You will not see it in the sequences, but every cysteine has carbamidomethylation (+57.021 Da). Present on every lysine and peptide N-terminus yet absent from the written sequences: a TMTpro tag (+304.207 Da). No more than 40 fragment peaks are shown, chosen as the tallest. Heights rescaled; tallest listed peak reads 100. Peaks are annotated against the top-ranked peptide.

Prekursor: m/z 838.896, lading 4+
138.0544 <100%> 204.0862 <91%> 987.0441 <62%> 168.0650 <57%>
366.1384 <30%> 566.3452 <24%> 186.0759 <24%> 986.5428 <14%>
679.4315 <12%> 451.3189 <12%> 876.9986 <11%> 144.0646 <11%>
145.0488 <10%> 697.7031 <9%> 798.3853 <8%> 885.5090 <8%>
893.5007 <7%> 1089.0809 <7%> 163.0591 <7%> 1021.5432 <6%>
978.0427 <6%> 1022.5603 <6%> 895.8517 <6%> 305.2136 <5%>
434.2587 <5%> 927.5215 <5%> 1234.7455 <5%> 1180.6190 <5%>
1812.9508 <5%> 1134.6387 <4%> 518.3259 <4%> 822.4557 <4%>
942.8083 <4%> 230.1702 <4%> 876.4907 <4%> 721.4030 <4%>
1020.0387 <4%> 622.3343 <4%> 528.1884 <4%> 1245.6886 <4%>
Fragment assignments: 451.3189: y1+ +K; 566.3452: y2+ +D; 679.4315: y3+ +I; 518.3259: b2+ +NV; 138.0544: ox HexNAc fragment; 144.0646: ox HexNAc fragment; 168.0650: ox HexNAc-2H2O; 186.0759: ox HexNAc-H2O; 204.0862: ox HexNAc; 366.1384: ox HexHexNAc; 528.1884: ox Hex2HexNAc; 885.5090: Y0++; 987.0441: Y1++; 305.2136: tag ion
Peptide candidates:
- N[+1581.5551]VTAQICIDK as its M+1 isotope | 90%
Formula: C124[13C]14H233N19[15N]4O68S
Theoretical neutral mass: 3350.5553 Da
Explained intensity: 74%
Neutral mass: 3351.555 Da (M+1 peak)
Residues whose order the peaks leave open: N1-V2, T3-C7

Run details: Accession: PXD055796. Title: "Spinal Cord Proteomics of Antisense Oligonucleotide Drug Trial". The sample material stems from Homo sapiens. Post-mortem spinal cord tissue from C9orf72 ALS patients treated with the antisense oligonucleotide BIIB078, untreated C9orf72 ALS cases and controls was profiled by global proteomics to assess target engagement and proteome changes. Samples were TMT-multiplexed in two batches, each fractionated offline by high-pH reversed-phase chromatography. Conditions of this sample: run type: fraction series; material: spinal cord tissue; extract: high-pH reversed-phase peptide fraction; fraction: 86. The digest was prepared with trypsin. Mass spectrometer: Orbitrap Astral. Fragmentation method: HCD.